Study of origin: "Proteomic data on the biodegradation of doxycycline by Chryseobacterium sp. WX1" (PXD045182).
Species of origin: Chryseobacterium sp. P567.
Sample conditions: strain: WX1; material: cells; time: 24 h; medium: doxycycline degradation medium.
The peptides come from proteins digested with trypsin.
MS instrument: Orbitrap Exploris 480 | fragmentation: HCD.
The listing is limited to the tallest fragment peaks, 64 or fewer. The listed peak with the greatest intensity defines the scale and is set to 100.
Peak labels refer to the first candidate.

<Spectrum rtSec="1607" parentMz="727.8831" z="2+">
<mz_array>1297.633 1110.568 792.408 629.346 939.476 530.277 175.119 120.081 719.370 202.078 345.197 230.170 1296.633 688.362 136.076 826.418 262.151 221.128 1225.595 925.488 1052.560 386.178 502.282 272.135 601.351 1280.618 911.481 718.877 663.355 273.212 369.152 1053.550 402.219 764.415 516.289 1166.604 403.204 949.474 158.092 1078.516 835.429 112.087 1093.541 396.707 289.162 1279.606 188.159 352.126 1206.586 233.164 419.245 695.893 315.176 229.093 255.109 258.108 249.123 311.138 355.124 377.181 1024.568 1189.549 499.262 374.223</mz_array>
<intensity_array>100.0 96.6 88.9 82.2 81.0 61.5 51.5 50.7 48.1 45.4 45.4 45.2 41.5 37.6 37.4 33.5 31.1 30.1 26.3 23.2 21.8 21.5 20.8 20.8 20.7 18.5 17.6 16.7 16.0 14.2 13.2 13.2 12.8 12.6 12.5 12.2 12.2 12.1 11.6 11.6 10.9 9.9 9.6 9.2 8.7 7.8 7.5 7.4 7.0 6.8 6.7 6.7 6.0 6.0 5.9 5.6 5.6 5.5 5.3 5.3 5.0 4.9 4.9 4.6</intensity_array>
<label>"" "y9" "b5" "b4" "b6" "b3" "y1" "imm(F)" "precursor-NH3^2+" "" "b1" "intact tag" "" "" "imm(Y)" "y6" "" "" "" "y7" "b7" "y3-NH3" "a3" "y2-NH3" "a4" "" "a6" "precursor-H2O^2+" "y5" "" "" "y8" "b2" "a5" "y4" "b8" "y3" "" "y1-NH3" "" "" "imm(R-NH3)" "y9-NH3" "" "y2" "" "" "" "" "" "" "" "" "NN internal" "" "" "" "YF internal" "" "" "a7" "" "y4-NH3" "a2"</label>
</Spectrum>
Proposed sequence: (tmt)-DGQVYFINNR
Match probability: 99%
Neutral mass: 1453.752 Da